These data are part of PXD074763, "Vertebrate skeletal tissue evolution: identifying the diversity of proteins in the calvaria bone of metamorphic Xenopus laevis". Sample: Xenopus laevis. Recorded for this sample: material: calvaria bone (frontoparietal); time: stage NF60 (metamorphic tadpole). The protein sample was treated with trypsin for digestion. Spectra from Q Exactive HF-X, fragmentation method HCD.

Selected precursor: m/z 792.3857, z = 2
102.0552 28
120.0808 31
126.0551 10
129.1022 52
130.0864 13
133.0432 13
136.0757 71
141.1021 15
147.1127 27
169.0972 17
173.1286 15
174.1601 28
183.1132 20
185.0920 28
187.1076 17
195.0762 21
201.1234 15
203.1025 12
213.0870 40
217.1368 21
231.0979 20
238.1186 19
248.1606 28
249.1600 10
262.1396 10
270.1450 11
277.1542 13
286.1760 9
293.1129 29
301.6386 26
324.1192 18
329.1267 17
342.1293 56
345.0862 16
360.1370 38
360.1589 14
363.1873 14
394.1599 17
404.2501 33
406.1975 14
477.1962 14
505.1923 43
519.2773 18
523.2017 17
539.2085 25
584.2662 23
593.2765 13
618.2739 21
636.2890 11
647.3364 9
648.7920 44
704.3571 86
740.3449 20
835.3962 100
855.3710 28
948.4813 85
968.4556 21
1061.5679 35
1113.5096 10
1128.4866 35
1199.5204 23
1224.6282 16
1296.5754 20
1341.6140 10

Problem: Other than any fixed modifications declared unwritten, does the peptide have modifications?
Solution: No modification to report.

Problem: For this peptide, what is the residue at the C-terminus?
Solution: Residue: lysine (K).

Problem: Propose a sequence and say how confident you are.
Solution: ETEYLIMGQDGVTK
How sure: 99%
Not ruled out: -

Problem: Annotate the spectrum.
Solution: 102.0552 (a_1+); 129.1022 (y_1-H2O+); 130.0864 (y_1-NH3+); 136.0757 (immonium Y); 147.1127 (y_1+); 173.1286 (internal VT-CO); 183.1132 (internal VT-H2O); 201.1234 (internal VT); 203.1025 (a_2+); 213.0870 (b_2-H2O+); 231.0979 (b_2+); 248.1606 (y_2+); 249.1600 (internal YL-CO); 277.1542 (internal YL); 293.1129 (internal EY); 342.1293 (b_3-H2O+); 360.1370 (b_3+); 394.1599 (internal TEY); 404.2501 (y_4+); 406.1975 (internal EYL); 505.1923 (b_4-H2O+); 519.2773 (y_5+); 523.2017 (b_4+); 618.2739 (b_5-H2O+); 636.2890 (b_5+); 647.3364 (y_6+); 704.3571 (y_7+); 835.3962 (y_8+); 948.4813 (y_9+); 1061.5679 (y_10+); 1224.6282 (y_11+)